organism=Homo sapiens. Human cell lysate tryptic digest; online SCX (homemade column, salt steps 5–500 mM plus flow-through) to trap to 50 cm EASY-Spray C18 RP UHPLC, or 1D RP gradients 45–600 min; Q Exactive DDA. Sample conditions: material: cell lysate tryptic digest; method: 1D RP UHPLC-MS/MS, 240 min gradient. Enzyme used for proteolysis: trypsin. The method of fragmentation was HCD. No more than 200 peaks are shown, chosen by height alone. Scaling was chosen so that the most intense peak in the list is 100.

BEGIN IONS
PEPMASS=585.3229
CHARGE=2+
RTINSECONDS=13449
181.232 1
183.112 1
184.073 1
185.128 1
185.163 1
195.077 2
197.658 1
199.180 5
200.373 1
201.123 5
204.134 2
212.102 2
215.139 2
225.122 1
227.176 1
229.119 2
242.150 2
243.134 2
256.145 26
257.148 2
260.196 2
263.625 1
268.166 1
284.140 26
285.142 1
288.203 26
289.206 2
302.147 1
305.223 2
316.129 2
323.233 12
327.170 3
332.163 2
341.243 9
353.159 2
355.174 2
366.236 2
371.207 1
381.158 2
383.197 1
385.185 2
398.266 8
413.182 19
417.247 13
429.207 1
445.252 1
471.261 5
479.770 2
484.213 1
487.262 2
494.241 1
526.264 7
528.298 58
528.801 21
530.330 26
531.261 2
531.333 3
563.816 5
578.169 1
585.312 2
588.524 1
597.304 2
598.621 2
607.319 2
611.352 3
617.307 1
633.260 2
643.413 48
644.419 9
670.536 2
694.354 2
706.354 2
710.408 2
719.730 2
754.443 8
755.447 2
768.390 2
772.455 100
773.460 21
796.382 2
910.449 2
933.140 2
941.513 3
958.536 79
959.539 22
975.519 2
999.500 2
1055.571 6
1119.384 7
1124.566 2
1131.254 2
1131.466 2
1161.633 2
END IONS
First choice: (carb)-APWELLELR
Assignment confidence: 99%
Mods: carbamylation on the N-terminus
Molecular formula: C54H84N14O15
Theoretical neutral mass: 1168.6241 Da
Precursor error: +6.1 ppm
Matched intensity: 79%
Source protein: Tyrosine--tRNA ligase, cytoplasmic (YARS1, P54577)
Location: 85-93
Protein's organism: Homo sapiens
Observed mass: 1168.631 Da
Order not shown by the fragments: L8-R9
Peak labels:
288.203,y(2) +LR
417.247,y(3) +E
530.330,y(4) +L
643.413,y(5) +L
772.455,y(6) +E
958.536,y(7) +W
479.770,y(7)²⁺
528.298,y(8)²⁺ +P
212.102,b(2) +(carb)-AP
754.443,y(6)-H2O
941.513,y(7)-NH3
471.261,y(7)-NH3²⁺
199.180,internal-LL-CO
215.139,internal-EL-CO
225.122,internal-EL-H2O
227.176,internal-LL
243.134,internal-EL
256.145,internal-PW-CO
284.140,internal-PW
316.129,internal-WE
413.182,internal-PWE
526.264,internal-PWEL
768.390,internal-PWELLE
257.148,internal-PW-CO iso1
285.142,internal-PW iso1
289.206,y(2) iso1
528.801,y(8)²⁺ iso1
531.333,y(4) iso1
644.419,y(5) iso1
755.447,y(6)-H2O iso1
773.460,y(6) iso1
959.539,y(7) iso1